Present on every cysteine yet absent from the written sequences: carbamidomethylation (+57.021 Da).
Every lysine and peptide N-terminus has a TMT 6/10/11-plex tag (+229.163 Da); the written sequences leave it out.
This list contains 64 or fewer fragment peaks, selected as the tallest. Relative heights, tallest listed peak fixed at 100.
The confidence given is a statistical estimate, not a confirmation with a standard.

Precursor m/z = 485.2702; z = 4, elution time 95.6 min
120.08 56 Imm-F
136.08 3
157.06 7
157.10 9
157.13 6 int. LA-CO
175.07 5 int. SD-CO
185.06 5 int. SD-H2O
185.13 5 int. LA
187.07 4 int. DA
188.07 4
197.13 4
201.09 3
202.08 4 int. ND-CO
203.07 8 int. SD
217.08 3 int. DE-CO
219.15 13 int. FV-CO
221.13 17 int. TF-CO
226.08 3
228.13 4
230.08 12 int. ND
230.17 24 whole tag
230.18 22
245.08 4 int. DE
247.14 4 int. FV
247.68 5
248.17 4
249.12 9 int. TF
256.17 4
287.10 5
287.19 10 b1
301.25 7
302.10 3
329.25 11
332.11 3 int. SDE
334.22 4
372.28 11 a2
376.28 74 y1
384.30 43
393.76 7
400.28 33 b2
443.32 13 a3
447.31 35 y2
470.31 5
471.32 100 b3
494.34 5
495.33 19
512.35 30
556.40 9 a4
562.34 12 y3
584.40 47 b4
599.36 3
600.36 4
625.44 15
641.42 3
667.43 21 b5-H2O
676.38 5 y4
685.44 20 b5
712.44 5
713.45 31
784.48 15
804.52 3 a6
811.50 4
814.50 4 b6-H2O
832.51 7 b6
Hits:
1. GLAITFVSDENDAK | 99%
Matched intensity: 67%
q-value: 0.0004
Order not fixed by the main ion series: V7-E10

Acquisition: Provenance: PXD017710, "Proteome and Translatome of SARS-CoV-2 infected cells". Organism(s): Homo sapiens. The sample: run type: fraction series; material: cells; fraction: 4. Digestion: trypsin. The mass spectrometer used was Q Exactive HF, with HCD as the fragmentation method.